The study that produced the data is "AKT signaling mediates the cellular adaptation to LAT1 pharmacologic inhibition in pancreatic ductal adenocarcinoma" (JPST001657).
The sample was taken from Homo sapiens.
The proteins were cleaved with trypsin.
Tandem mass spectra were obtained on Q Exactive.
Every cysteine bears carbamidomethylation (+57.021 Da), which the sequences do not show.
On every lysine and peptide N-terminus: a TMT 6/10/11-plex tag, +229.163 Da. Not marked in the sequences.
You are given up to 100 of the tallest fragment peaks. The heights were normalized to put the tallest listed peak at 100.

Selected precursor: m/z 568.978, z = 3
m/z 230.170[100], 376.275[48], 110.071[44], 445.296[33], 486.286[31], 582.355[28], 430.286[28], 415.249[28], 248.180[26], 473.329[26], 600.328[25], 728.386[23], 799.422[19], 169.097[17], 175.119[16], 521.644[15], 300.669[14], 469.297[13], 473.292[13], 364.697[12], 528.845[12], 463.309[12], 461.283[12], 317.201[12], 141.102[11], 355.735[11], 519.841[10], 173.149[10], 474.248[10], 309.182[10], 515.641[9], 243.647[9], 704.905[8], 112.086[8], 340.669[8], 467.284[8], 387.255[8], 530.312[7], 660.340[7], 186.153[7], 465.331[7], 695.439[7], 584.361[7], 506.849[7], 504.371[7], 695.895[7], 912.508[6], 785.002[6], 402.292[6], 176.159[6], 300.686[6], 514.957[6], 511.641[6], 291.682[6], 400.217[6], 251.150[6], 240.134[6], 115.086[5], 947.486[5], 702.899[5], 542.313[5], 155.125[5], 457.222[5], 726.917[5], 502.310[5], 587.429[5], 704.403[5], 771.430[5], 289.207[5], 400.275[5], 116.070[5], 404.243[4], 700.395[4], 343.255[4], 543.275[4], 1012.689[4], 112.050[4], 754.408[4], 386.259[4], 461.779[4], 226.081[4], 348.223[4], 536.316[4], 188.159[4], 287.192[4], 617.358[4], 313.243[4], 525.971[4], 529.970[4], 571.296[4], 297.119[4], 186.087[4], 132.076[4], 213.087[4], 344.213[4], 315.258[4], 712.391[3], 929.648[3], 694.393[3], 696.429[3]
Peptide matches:
1. GGAANQALLHS[Phospho]K (prob. 0.99)
Modified residues: phosphorylation on S11; Intensity explained: 43%; Backbone bonds with an ion: 11 of 11; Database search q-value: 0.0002; Protein match: Histone-lysine N-methyltransferase, H3 lysine-36 specific (NSD1, Q96L73); Taxon: Homo sapiens; Stretches of unproven order: none
Marked peaks: 110.071 = immonium H, 230.170 = whole tag, 287.192 = b1, 291.682 = y3-H3PO4++, 340.669 = y3++, 344.213 = b2, 348.223 = y4-H3PO4++, 376.275 = y1, 387.255 = a3, 415.249 = b3, 445.296 = y2-H3PO4, 486.286 = b4, 536.316 = prec-H3PO4+++, 543.275 = y2, 582.355 = y3-H3PO4, 600.328 = b5, 695.439 = y4-H3PO4, 700.395 = a6, 728.386 = b6, 771.430 = a7, 799.422 = b7, 912.508 = b8